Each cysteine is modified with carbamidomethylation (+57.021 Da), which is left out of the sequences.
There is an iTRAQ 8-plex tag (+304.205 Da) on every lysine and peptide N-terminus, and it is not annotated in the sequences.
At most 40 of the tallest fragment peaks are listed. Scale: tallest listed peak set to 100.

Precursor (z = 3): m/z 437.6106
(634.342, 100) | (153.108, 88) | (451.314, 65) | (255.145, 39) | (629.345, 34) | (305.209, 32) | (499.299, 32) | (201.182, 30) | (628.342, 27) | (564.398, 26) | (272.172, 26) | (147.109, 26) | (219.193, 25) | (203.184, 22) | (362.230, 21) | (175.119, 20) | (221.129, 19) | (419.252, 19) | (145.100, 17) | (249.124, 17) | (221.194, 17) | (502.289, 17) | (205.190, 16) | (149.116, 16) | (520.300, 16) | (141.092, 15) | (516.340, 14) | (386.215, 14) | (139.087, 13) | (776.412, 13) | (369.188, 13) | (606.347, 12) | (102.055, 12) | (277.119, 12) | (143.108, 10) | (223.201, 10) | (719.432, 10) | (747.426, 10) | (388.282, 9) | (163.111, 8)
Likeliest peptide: GGTNIIK (confidence 0.99)
PTMs: only the fixed ones
Precursor mass error: -6.0 ppm
Share of listed intensity explained: 35%
Cleavages seen: 6 of 6
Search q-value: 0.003
Residues the ladder does not order: none
Marked peaks:
305.209: tag ion
362.230: b1
419.252: b2
451.314: y1
502.289: b3-H2O
520.300: b3
564.398: y2
606.347: a4
634.342: b4
719.432: a5
747.426: b5

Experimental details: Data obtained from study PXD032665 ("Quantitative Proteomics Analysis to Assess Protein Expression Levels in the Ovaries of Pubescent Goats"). The analysed material came from Capra hircus. Conditions of this sample: strain: Anhui white goat; material: ovary; itraq mix: prepubertal and pubertal ovaries. Digested with trypsin. The experiment used Q Exactive HF as its mass spectrometer.